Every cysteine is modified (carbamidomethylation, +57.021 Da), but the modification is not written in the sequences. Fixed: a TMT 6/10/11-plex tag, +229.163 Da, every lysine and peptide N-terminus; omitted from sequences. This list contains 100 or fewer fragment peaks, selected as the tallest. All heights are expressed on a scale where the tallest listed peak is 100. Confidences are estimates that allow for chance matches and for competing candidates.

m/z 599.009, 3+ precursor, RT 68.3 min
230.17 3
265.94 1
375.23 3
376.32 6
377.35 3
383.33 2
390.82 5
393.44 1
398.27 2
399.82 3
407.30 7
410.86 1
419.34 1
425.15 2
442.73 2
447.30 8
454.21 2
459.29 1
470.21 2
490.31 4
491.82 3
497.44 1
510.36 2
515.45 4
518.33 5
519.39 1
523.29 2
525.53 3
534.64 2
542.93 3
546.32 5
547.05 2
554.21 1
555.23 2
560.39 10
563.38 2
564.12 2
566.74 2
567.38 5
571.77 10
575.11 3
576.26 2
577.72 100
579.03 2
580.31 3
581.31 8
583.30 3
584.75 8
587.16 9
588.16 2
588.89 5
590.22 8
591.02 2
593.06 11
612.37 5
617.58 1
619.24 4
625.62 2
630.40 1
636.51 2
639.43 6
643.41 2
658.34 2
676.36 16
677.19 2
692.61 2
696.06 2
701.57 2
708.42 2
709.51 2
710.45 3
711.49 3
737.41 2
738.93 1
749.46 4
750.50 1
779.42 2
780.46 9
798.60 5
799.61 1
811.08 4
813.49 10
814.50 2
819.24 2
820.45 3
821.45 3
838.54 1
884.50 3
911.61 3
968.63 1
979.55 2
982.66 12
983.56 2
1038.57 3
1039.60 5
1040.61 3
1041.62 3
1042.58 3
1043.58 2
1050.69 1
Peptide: ALTPVSIAHGTPVM(+15.99)R (confidence 99%)
Mods: oxidation on M14 | Elemental formula: C76[13C]4H136N21[15N]O22S | Theoretical neutral mass: 1794.0025 Da | Explained intensity: 32% | Bonds covered: 10 of 14 | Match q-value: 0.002 | From protein: ETS-related transcription factor Elf-2 (ELF2, Q15723) | Residues: 495-509 | Measured neutral mass: 1794.005 Da | Order not shown by the fragments: A1-T3, P12-M14
Ion assignments: 518.33 y4 | 676.36 y6 | 813.49 y7 | 407.30 y7++ | 884.50 y8 | 442.73 y8++ | 542.93 y10++ | 515.45 b3 | 612.37 b4 | 798.60 b6 | 911.61 b7 | 982.66 b8 | 491.82 b8++ | 560.39 b9++ | 588.89 b10++ | 639.43 b11++ | 811.08 b14++ | 658.34 y6-H2O | 780.46 b6-H2O | 447.30 b7-H2O++ | 593.06 precursor-H2O+++ | 519.39 y4 13C | 677.19 y6 13C | 799.61 b6 13C | 814.50 y7 13C | 983.56 b8 13C

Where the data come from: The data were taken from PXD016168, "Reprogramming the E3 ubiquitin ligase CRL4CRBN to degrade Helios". The specimen is from Homo sapiens. Sample details: run type: fraction series; strain: Jurkat; material: cells; health: T-cell acute lymphoblastic leukemia cell line; time: 4 hours; tmt channels: vehicle (DMSO) x3, ALV1 1 µM, ALV2 1 µM; fraction: 7. Enzyme used for proteolysis: trypsin. Spectra were acquired by CID fragmentation; the instrument was Orbitrap Fusion Lumos. The fragment scans are low resolution (about ±0.5 m/z).